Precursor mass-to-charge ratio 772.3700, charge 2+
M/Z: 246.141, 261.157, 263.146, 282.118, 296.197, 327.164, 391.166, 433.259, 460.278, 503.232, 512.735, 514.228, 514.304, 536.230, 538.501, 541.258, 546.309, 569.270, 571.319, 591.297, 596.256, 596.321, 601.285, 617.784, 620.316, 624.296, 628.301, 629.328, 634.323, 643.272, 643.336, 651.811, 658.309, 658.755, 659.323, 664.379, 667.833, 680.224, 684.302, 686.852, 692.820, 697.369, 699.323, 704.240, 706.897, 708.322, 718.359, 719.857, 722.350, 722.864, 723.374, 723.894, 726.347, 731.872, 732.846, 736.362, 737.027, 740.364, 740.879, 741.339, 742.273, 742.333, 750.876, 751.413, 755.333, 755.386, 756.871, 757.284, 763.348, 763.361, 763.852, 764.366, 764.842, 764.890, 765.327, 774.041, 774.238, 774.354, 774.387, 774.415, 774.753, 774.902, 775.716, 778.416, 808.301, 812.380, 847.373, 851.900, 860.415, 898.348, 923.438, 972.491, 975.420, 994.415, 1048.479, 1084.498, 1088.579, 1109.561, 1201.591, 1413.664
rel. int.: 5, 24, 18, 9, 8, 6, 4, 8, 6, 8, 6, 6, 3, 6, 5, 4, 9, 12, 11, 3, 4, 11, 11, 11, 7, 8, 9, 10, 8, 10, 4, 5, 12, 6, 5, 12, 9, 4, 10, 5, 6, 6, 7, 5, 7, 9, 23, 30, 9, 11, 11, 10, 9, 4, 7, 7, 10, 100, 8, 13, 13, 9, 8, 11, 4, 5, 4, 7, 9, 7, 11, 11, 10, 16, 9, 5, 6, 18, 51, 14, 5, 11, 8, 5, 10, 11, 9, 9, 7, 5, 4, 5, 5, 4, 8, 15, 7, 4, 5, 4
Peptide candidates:
#1 IRYYTYM(+31.99)IM(+15.99)NK (0.40)
Assigned peaks: {"y2": 261.157, "y3-17": 391.166, "b3": 433.259, "b7-18(2+)": 503.232, "b4": 596.321, "y5": 684.302, "b5": 697.369, "b10(2+)": 699.323, "parent-18(2+)": 763.361, "parent-17(2+)": 763.852, "y6": 847.373}

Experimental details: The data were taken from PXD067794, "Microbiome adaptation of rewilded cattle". Sample: Bos taurus. The enzyme used for digestion was trypsin. Which instrument? timsTOF Pro.